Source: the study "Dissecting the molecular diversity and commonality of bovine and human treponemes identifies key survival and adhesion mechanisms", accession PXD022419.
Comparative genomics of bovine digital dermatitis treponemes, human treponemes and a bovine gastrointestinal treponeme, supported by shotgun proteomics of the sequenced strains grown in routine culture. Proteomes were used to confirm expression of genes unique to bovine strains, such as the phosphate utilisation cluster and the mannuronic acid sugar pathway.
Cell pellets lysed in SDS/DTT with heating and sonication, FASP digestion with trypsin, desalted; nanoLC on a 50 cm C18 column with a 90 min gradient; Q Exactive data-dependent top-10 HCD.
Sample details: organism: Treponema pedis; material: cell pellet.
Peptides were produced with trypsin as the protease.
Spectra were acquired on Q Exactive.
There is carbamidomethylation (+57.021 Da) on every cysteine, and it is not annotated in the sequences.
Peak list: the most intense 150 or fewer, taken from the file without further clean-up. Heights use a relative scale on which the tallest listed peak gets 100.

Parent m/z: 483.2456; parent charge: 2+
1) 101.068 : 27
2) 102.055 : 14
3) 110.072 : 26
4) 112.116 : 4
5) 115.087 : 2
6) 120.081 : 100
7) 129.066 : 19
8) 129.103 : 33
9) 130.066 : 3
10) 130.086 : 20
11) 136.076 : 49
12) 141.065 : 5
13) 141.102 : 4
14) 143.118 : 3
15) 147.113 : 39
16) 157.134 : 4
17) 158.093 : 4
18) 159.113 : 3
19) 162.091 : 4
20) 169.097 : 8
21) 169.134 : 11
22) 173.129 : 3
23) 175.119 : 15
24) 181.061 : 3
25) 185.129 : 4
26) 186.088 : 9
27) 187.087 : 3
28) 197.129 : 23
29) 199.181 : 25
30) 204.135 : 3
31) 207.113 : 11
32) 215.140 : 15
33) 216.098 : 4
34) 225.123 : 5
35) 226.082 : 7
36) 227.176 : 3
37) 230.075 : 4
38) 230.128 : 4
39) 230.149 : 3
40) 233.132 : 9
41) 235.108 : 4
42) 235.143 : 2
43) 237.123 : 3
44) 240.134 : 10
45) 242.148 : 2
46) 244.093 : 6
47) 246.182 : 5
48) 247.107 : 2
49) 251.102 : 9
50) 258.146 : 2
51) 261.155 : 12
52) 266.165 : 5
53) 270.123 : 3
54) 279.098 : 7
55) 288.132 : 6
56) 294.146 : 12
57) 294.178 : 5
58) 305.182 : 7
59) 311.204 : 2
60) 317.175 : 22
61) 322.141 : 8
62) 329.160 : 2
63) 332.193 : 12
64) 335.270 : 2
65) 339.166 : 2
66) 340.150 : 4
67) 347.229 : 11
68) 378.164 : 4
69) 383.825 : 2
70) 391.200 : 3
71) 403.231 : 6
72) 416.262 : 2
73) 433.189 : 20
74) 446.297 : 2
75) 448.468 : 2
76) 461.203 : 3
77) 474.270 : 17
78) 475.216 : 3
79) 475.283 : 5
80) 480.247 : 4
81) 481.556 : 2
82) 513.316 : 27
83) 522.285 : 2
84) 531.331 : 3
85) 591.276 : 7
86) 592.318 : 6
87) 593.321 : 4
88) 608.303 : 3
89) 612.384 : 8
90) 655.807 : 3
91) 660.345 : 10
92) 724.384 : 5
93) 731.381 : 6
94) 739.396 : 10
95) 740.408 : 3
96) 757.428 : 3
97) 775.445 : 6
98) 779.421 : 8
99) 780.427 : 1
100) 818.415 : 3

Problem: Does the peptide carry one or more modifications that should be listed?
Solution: No modifications to list.

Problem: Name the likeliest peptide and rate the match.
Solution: FSAWAAAGGK, probability 0.99

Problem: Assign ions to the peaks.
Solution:
| m/z | ion |
|---|---|
| 120.08 | Imm-F |
| 129.10 | y1-H2O |
| 130.09 | y1-NH3 |
| 147.11 | y1 |
| 186.09 | AGG internal |
| 204.14 | y2 |
| 207.11 | a2 |
| 235.11 | b2 |
| 261.16 | y3 |
| 288.13 | b3-H2O |
| 329.16 | AWA internal |
| 332.19 | y4 |
| 403.23 | y5 |
| 474.27 | y6 |
| 660.35 | y7 |
| 731.38 | y8 |
| 818.42 | y9 |

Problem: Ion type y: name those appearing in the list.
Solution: y1, y2, y3, y4, y5, y6, y7, y8 and y9.

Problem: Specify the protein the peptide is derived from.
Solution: Biotin transporter (TPE_0309, S5ZRX6, Treponema pedis), residues 139 to 148.